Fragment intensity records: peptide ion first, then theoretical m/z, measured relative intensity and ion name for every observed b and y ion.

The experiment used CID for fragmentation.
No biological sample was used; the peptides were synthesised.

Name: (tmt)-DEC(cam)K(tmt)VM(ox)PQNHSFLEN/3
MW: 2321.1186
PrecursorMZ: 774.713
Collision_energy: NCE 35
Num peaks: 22
345.197 11 b1
474.240 7 b2
496.268 11 b4^2
522.256 4 y4
545.802 32 b5^2
609.288 4 y5
619.320 100 b6^2
666.306 54 y11^2
667.846 4 b7^2
731.875 39 b8^2
746.347 11 y6
788.897 36 b9^2
844.935 4 y12^2
857.426 57 b10^2
860.390 11 y7
900.942 32 b11^2
924.950 7 y13^2
974.477 21 b12^2
989.472 11 y14^2
1031.019 14 b13^2
1085.501 21 y9
1095.540 4 b14^2

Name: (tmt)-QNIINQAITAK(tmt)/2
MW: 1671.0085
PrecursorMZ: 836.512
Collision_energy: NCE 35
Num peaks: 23
358.229 37 b1
376.276 76 y1
447.313 30 y2
472.272 52 b2
487.795 9 y7^2
544.337 13 y8^2
548.361 76 y3
585.356 83 b3
657.901 11 y10^2
661.445 70 y4
698.440 72 b4
732.482 63 y5
812.483 96 b5
860.540 28 y6
940.541 46 b6
974.583 100 y7
1011.578 50 b7
1087.667 85 y8
1124.662 63 b8
1200.751 24 y9
1225.710 28 b9
1296.747 13 b10
1314.794 39 y10

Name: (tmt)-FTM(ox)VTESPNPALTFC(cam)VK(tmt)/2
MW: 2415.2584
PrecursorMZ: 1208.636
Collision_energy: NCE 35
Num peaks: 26
376.276 19 y1
377.239 10 b1
475.344 10 y2
478.286 10 b2
625.322 10 b3
635.375 29 y3
724.390 14 b4
782.443 24 y4
825.438 14 b5
846.945 5 y13^2
883.491 57 y5
954.480 48 b6
996.575 24 y6
1041.512 62 b7
1067.612 5 y7
1164.665 71 y8
1252.608 19 b9
1278.708 10 y9
1375.760 100 y10
1420.698 10 b11
1462.793 76 y11
1533.782 19 b12
1591.835 19 y12
1634.830 5 b13
1692.883 33 y13
1791.951 10 y14

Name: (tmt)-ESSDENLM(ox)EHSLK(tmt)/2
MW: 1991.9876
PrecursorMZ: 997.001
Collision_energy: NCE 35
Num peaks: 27
359.213 11 b1
376.276 28 y1
446.245 6 b2
489.360 17 y2
533.277 6 b3
576.392 39 y3
648.304 100 b4
709.309 2 b10^2
713.451 50 y4
777.346 28 b5
809.367 4 b12^2
817.898 9 y12^2
842.493 20 y5
891.389 22 b6
989.529 2 y6
1004.473 15 b7
1102.613 6 y7
1151.509 13 b8
1216.656 37 y8
1280.551 24 b9
1345.698 33 y9
1417.610 13 b10
1460.725 4 y10
1504.642 7 b11
1547.757 4 y11
1617.726 9 b12
1634.789 7 y12

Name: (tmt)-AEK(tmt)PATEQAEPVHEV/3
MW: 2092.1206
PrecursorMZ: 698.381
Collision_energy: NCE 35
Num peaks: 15
384.188 9 y3
394.258 4 b3^2
430.250 2 b2
478.302 1 b5^2
528.826 2 b6^2
580.309 9 y5
593.348 6 b7^2
653.817 3 y12^2
657.377 13 b8^2
757.417 60 b10^2
787.508 2 b3
805.943 27 b11^2
832.446 2 y13^2
855.477 100 b12^2
924.007 4 b13^2

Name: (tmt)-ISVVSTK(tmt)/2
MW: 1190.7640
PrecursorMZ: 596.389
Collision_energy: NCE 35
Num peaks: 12
343.254 37 b1
376.276 24 y1
430.286 34 b2
477.323 19 y2
529.355 43 b3
564.355 80 y3
628.423 36 b4
663.424 66 y4
715.455 12 b5
762.492 23 y5
816.503 8 b6
849.524 100 y6

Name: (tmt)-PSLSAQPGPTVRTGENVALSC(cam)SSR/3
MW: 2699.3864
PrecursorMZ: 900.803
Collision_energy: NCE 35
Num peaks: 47
349.183 2 y3
414.255 14 b2
497.243 2 y9^2
509.214 6 y4
527.339 16 b3
561.764 2 y10^2
590.275 4 y11^2
596.246 18 y5
614.371 22 b4
640.799 4 y12^2
685.408 26 b5
709.330 12 y6
710.909 12 b12^2
718.849 4 y13^2
761.433 14 b13^2
768.383 12 y14^2
780.367 18 y7
789.944 4 b14^2
813.467 100 b6
818.907 12 y15^2
854.465 34 b15^2
867.434 22 y16^2
879.435 84 y8
910.520 4 b7
911.486 20 b16^2
944.471 86 y18^2
961.021 10 b17^2
967.541 14 b8
993.478 30 y9
996.539 40 b18^2
1008.500 8 y19^2
1044.019 34 y20^2
1053.081 14 b19^2
1064.594 4 b9
1087.535 72 y21^2
1096.597 14 b20^2
1122.521 6 y10
1144.077 24 y22^2
1165.641 4 b10
1176.613 8 b21^2
1179.542 20 y11
1187.593 26 y23^2
1220.129 4 b22^2
1263.645 50 b23^2
1264.710 42 b11
1280.590 24 y12
1420.811 6 b12

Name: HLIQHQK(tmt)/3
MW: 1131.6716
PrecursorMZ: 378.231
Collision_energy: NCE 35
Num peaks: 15
126.079 4 b2^2
188.642 1 y1^2
246.650 2 b4^2
251.150 43 b2
252.671 17 y2^2
315.180 55 b5^2
321.200 61 y3^2
364.234 15 b3
385.230 3 y4^2
441.772 59 y5^2
492.293 48 b4
498.314 100 y6^2
504.334 68 y2
629.352 25 b5
641.393 7 y3

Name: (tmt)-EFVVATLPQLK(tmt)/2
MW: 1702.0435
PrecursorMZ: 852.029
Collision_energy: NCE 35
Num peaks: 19
359.213 11 b1
376.276 10 y1
489.360 9 y2
506.281 22 b2
605.350 37 b3
617.418 2 y3
704.418 33 b4
714.471 100 y4
775.455 30 b5
827.555 17 y5
876.503 25 b6
928.603 23 y6
989.587 15 b7
999.640 35 y7
1098.708 26 y8
1197.777 8 y9
1214.698 2 b9
1327.782 3 b10
1344.845 7 y10

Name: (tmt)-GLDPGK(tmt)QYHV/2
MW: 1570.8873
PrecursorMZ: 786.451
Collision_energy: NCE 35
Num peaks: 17
255.145 1 y2
287.192 3 b1
400.276 4 b2
418.208 1 y3
513.821 6 b6^2
515.303 100 b3
529.303 5 y7^2
577.850 2 b7^2
612.355 1 b4
659.382 6 b8^2
669.377 4 b5
727.911 23 b9^2
1026.635 1 b6
1057.599 94 y7
1154.693 2 b7
1172.626 2 y8
1317.757 2 b8

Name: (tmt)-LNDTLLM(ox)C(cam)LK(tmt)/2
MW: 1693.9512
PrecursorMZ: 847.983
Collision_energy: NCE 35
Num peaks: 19
343.254 9 b1
376.276 24 y1
457.297 8 b2
489.360 7 y2
572.324 100 b3
649.390 18 y3
673.372 14 b4
676.859 3 y9^2
786.456 18 b5
796.426 12 y4
899.540 24 b6
909.510 15 y5
1022.594 7 y6
1046.575 9 b7
1123.642 54 y7
1206.606 3 b8
1238.669 4 y8
1319.690 9 b9
1352.712 9 y9

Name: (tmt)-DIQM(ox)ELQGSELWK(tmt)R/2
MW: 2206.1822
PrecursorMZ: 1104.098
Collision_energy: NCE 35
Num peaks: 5
831.540 17 y4
932.003 100 y13^2
1017.043 17 b13^2
1047.615 17 y6
1345.779 17 y9

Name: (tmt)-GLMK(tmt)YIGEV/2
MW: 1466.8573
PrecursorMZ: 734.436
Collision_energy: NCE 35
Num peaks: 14
287.192 3 b1
400.276 6 b2
417.234 1 y4
444.791 11 b4^2
526.322 45 b5^2
531.316 4 b3
582.864 67 b6^2
611.375 22 b7^2
675.896 100 b8^2
888.574 3 b4
937.556 5 y6
1051.637 2 b5
1068.596 6 y7
1181.680 2 y8

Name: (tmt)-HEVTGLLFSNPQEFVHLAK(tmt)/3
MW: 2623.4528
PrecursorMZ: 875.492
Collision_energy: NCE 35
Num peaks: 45
298.174 3 b3^2
349.232 17 y4^2
367.229 8 b1
376.276 53 y1
377.208 17 b5^2
433.750 14 b6^2
447.313 58 y2
472.300 6 y6^2
490.292 19 b7^2
496.272 6 b2
560.397 47 y3
563.827 11 b8^2
595.340 14 b3
600.851 11 y8^2
649.377 44 y9^2
696.388 17 b4
697.456 75 y4
706.398 8 y10^2
712.890 6 b11^2
753.409 19 b5
776.920 11 b12^2
796.524 56 y5
823.449 36 y12^2
841.441 28 b13^2
866.493 100 b6
879.991 6 y13^2
914.975 33 b14^2
936.533 19 y14^2
943.593 22 y6
964.509 25 b15^2
979.577 22 b7
1015.567 17 y16^2
1033.039 64 b16^2
1072.635 14 y7
1089.581 42 b17^2
1125.099 17 b18^2
1126.646 22 b8
1129.623 31 y18^2
1200.694 3 y8
1213.678 14 b9
1297.747 19 y9
1327.721 44 b10
1411.790 3 y10
1928.011 3 b15
1929.080 3 y15